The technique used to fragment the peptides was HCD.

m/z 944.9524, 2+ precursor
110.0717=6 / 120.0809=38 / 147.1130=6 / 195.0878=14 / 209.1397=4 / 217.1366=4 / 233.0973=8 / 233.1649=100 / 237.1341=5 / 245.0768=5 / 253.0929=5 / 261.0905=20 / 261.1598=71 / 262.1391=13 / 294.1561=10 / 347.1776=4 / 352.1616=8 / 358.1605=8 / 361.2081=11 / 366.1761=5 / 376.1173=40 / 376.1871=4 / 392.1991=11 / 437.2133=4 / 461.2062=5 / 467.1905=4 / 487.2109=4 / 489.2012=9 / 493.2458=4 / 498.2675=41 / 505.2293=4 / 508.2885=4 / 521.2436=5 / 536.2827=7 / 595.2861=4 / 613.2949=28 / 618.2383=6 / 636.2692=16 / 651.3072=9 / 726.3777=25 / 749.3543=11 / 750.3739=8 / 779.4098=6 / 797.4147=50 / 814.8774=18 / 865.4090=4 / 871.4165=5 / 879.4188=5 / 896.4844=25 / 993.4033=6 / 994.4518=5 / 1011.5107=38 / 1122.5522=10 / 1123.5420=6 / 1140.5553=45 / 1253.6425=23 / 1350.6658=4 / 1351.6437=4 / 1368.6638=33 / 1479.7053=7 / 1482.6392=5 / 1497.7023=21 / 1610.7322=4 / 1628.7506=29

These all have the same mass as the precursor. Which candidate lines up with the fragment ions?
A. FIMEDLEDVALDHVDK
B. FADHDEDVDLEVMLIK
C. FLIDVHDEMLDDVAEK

Answer: A (FIMEDLEDVALDHVDK). Series b and y, matched ions: 21 for A, 2 for B and 5 for C.

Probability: 99%
Annotation:
  233.1649 a2
  261.1598 b2
  797.4147 y7
  1140.5553 y10
  498.2675 y4
  376.1173 int MED
  1011.5107 y9
  120.0809 Imm-F
  1368.6638 y12
  1628.7506 y14
  613.2949 y5
  896.4844 y8
  726.3777 y6
  1253.6425 y11
  1497.7023 y13
  261.0905 int ME
  814.8774 y14^2
  636.2692 b5
  262.1391 y2
  392.1991 b3
  361.2081 y3
  749.3543 b6
  1122.5522 y10-H2O
  489.2012 int IMED
  358.1605 int EDL
  233.0973 int ME-CO
  352.1616 int DHV
  1479.7053 y13-H2O
  110.0717 Imm-H
  147.1130 y1
  779.4098 y7-H2O
  237.1341 int HV
  245.0768 int ED
  521.2436 b4
  366.1761 int LDH
  871.4165 y15^2
  253.0929 int DH
  1610.7322 y14-H2O
  1350.6658 y12-H2O
  209.1397 int HV-CO
  493.2458 a4
  437.2133 int ALDH
  595.2861 y5-H2O
  1351.6437 y12-NH3
  467.1905 int DHVD